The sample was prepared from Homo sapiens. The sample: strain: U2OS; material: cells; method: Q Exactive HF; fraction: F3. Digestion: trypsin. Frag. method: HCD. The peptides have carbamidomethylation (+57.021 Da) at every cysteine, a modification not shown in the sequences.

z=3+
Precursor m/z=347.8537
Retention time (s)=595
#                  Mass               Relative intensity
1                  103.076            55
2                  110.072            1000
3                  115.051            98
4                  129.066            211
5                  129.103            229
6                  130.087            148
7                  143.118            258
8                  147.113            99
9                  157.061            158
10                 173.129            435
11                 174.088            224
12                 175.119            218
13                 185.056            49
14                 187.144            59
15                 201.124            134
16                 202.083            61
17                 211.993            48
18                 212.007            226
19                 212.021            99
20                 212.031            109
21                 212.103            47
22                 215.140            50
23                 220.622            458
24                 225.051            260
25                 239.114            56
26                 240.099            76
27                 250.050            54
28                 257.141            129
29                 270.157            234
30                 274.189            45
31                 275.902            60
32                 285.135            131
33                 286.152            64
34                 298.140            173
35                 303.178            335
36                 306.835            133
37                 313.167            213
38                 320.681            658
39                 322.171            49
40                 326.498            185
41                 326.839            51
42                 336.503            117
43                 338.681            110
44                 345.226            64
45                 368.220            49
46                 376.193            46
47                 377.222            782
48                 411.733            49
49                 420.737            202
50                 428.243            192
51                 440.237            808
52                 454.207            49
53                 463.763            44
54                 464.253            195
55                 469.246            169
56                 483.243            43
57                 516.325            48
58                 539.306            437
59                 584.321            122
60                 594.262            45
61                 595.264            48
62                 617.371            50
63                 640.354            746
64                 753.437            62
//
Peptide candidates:
- NSSLTVHQR | very high
PTMs: none; Matched intensity: 62%; Bond coverage: 8 of 8; Observed mass: 1040.539 Da
Marked peaks:
110.072 → immonium H
440.237 → y3
377.222 → y6 2+
640.354 → y5
320.681 → y5 2+
220.622 → y3 2+
539.306 → y4
173.129 → internal SL-CO
303.178 → y2
270.157 → y4 2+
174.088 → a2
175.119 → y1
420.737 → y7 2+
464.253 → y8 2+
201.124 → internal SL
286.152 → y2-NH3
753.437 → y6
202.083 → b2
187.144 → internal LT-CO
215.140 → internal LT
368.220 → y6-H2O 2+
411.733 → y7-H2O 2+
185.056 → b2-NH3